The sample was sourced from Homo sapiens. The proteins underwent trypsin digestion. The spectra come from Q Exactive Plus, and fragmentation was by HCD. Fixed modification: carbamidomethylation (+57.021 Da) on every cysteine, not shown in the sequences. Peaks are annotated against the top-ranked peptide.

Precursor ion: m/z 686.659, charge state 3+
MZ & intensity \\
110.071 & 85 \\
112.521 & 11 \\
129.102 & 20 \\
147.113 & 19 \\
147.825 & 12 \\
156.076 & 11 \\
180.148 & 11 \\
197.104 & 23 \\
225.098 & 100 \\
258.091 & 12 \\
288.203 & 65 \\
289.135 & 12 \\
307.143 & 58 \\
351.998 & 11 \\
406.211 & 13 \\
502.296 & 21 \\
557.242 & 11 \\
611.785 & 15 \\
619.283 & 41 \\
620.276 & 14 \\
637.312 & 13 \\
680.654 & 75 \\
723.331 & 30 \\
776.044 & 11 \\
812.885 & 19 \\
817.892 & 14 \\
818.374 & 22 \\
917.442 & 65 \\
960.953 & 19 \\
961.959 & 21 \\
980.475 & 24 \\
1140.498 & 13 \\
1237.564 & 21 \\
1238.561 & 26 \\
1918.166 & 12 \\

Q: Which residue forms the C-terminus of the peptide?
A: Lysine, K.

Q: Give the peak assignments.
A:
| m/z | ion |
|---|---|
| 110.071 | Imm-H |
| 129.102 | y1-H2O |
| 147.113 | y1 |
| 197.104 | a2 |
| 225.098 | b2 |
| 258.091 | PC internal |
| 289.135 | y2-H2O |
| 307.143 | y2 |
| 406.211 | y3 |
| 611.785 | b11++ |
| 619.283 | y11++ |
| 680.654 | parent-H2O+++ |
| 723.331 | y6 |
| 817.892 | b15-H2O++ |
| 818.374 | b15-NH3++ |
| 917.442 | y16++ |
| 960.953 | y17++ |
| 980.475 | y9 |
| 1140.498 | y10 |
| 1237.564 | y11 |
| 1238.561 | y11 iso1 |

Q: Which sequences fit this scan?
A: HSPIKEEPCGSLSETVCK
Assignment confidence: 99%

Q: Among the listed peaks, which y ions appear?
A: y1, y2, y3, y6, y9, y10, y11, y16 and y17.

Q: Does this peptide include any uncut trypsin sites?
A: Missed sites: 1, after K5.